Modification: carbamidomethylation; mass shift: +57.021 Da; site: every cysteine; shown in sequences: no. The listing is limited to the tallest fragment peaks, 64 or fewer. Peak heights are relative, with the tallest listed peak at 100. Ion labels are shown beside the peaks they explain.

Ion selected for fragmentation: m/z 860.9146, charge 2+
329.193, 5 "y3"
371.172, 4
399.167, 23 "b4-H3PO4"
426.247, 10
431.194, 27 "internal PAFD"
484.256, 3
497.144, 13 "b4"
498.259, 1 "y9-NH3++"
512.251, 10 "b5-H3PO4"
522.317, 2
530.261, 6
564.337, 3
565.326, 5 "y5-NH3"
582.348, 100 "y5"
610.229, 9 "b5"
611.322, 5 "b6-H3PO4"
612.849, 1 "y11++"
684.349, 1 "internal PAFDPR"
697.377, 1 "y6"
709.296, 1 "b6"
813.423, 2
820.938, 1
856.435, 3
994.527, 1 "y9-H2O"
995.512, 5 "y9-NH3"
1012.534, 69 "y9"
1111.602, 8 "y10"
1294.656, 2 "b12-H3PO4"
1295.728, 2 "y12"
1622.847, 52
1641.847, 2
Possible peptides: {"(pyro)-QFS(ph)ALVPAFDPRPGR": "near certain"}
Formula: C76H114N21O23P | Calculated monoisotopic mass: 1719.8134 Da | Protein: E3 ubiquitin-protein ligase HECTD1 (HECTD1, Q9ULT8) | Taxon: Homo sapiens | Observed mass: 1719.815 Da | Order not shown by the fragments: Q1-S3, P7-F9, P11-R12, P13-R15

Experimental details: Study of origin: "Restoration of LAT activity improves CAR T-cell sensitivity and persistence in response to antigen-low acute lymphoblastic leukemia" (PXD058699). Derived from Homo sapiens. Cleavage enzyme: trypsin. Instrument = Q Exactive HF-X. Multiply charged fragments may be listed at their singly charged m/z, since the data were charge-deconvoluted.